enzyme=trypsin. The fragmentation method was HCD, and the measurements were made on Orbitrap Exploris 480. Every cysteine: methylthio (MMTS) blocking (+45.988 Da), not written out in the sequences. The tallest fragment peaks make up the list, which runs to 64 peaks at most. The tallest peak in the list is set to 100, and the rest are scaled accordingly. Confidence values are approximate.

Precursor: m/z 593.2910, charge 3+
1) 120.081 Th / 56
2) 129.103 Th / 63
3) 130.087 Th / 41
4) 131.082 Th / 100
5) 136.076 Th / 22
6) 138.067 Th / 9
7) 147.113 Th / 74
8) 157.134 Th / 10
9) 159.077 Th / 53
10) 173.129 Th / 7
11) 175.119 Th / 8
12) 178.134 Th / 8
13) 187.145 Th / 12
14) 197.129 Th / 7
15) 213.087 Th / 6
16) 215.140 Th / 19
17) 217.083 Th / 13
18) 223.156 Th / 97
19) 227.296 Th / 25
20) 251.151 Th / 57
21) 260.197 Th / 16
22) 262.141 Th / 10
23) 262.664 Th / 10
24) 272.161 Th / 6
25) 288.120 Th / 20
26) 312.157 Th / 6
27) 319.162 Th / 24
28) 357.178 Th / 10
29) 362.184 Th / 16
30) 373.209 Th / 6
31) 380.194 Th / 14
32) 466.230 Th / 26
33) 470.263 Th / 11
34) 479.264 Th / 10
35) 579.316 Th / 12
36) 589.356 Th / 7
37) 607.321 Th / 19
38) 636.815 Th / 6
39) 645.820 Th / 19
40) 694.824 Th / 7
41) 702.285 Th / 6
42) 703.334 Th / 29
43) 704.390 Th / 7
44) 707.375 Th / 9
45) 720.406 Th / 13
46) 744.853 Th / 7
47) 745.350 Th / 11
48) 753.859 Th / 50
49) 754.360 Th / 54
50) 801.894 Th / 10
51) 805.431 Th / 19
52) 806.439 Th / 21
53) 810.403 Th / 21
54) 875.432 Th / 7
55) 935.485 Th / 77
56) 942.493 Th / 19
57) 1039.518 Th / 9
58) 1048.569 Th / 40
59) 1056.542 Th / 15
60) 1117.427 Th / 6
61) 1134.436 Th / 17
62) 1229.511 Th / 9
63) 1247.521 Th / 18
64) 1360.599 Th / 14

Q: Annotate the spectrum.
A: y1 at 147.113, y2 at 260.197, y3++ at 187.145, y5 at 589.356, y6 at 704.390, y7 at 805.431, y8 at 942.493, y9 at 1056.542, y11++ at 645.820, y12++ at 703.334, y13++ at 753.859, y14++ at 810.403, b2 at 159.077, b3 at 272.161, b4 at 373.209, y1-H2O at 129.103, y1-NH3 at 130.087, y11-H2O++ at 636.815, y12-NH3++ at 694.824, y13-H2O++ at 744.853, y13-NH3++ at 745.350, y14-NH3++ at 801.894, a2 at 131.082, int. TDA at 288.120, immonium Y at 136.076, y13++ iso1 at 754.360

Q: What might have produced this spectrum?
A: SAITDAYNHTDSELLK (0.99)

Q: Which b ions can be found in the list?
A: b2, b3 and b4.

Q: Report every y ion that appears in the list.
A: y1, y2, y3, y5, y6, y7, y8, y9, y11, y12, y13 and y14.